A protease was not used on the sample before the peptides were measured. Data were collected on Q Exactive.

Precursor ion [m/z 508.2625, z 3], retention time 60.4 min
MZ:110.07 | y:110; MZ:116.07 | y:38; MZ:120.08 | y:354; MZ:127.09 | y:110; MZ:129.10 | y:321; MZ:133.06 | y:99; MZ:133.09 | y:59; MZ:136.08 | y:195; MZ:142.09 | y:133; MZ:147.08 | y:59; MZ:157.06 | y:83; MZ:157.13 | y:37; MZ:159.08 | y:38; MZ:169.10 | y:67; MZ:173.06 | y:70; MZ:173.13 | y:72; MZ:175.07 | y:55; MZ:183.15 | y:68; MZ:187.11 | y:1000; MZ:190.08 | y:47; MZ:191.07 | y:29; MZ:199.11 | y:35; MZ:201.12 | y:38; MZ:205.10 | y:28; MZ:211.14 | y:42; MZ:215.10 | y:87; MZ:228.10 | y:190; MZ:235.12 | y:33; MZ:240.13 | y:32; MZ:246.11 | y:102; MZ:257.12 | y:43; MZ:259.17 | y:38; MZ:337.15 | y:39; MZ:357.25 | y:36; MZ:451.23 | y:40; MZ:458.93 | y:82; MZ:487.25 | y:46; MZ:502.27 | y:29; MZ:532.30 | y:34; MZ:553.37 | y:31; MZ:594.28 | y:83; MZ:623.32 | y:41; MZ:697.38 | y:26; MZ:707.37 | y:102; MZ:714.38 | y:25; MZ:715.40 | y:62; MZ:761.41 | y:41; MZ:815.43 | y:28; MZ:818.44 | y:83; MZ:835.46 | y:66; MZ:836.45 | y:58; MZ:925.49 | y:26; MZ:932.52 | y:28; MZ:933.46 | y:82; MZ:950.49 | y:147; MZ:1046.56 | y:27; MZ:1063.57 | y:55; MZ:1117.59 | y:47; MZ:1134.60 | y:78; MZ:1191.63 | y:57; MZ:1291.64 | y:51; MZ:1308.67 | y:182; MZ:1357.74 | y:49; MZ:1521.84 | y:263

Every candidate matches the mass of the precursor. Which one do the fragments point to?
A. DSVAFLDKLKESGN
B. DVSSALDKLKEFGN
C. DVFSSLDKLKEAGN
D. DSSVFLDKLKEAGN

B fits best. Match counts for b and y ions: 3 for A, 12 for B, 4 for C and 3 for D.

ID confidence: high
Peak identities:
y1	133.06
y2	190.08
y3	337.15
y5	594.28
y6	707.37
y7	835.46
y8	950.49
y9	1063.57
y9++	532.30
y10	1134.60
y12	1308.67
b2	215.10
y2-NH3	173.06
y7-NH3	818.44
y8-NH3	933.46
y9-NH3	1046.56
y10-NH3	1117.59
y12-NH3	1291.64
a2	187.11
internal-SS-CO	147.08
internal-SS-H2O	157.06
internal-SA	159.08
internal-SS	175.07
internal-FG	205.10
internal-SSA-H2O	228.10
internal-SSA	246.11
imm. F	120.08